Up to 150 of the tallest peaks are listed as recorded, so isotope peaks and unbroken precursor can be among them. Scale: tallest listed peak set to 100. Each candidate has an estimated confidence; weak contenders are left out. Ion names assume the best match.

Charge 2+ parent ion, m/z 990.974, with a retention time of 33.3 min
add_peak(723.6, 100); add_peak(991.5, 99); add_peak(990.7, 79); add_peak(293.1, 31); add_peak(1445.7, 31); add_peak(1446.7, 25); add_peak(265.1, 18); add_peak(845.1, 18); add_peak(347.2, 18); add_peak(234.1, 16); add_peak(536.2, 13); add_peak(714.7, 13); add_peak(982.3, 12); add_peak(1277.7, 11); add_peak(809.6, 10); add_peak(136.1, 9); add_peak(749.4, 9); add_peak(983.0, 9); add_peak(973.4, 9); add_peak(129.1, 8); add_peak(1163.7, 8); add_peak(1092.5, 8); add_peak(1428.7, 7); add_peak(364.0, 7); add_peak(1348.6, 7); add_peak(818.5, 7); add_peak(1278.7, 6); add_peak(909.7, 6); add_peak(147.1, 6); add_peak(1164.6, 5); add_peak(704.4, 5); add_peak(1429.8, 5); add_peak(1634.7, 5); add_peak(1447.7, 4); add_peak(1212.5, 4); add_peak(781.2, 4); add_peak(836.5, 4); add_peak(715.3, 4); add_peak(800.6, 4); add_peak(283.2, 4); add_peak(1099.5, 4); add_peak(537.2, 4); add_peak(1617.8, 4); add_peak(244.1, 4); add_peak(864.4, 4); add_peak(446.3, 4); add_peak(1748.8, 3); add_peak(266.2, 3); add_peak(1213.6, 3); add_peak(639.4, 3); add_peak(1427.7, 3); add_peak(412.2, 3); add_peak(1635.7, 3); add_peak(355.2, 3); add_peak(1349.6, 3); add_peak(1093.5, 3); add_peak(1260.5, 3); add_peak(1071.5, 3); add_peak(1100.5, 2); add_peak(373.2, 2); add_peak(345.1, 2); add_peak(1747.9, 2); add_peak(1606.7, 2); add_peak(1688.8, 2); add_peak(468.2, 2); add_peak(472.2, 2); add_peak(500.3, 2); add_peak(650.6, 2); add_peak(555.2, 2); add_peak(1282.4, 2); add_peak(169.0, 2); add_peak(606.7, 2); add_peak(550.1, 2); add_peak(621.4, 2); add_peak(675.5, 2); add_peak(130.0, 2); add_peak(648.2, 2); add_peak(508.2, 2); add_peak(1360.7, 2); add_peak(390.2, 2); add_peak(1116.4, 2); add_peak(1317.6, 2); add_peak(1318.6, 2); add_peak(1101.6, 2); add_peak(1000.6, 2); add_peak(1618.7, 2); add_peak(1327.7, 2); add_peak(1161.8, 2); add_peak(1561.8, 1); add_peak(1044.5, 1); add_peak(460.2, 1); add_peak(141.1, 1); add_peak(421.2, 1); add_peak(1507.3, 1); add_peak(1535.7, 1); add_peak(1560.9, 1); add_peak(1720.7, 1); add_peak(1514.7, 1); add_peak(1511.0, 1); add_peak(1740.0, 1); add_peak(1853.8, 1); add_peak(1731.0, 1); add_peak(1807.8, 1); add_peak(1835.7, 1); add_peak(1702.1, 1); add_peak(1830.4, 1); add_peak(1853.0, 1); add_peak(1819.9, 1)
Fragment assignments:
  147.1 y1 +K
  234.1 y2 +S
  347.2 y3 +L
  446.3 y4 +V
  749.4 y6 +RF
  864.4 y7 +D
  1092.5 y9 +NN
  1163.7 y10 +A
  1277.7 y11 +N
  639.4 y11++
  1348.6 y12 +A
  1445.7 y13 +P
  723.6 y13++
  1617.8 y15 +GD
  809.6 y15++
  1688.8 y16 +A
  845.1 y16++
  293.1 b2 +YE
  364.0 b3 +A
  421.2 b4 +G
  536.2 b5 +D
  704.4 b7 +PA
  1535.7 b14
  1634.7 b15 +V
  129.1 y1-H2O
  1427.7 y13-H2O
  1428.7 y13-NH3
  1099.5 b11-H2O
  265.1 a2
  1606.7 a15
  537.2 b5 isotope
  1093.5 y9 isotope
  1164.6 y10 isotope
  1278.7 y11 isotope
  1349.6 y12 isotope
  1429.8 y13-NH3 isotope
  1446.7 y13 isotope
  1618.7 y15 isotope
  1635.7 b15 isotope
Possible sequences:
  YEAGDPANANNDRFVLSK, probability 0.99
Formula: C85H129N25O30; Calculated monoisotopic mass: 1979.9337 Da; Protein's organism: Xenopus laevis; Precursor neutral mass: 1979.933 Da; Order not shown by the fragments: Y1-E2, R13-F14

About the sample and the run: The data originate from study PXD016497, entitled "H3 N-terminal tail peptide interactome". The biological material was derived from Xenopus laevis. Sample details: material: egg extract; extract: biotinylated H3.3 N-terminal tail peptide pull-down, streptavidin beads. Enzymatic digestion was performed using trypsin. Note that the data were acquired on Orbitrap Fusion with HCD fragmentation. Low-resolution MS/MS; allow 0.5 m/z on fragment masses.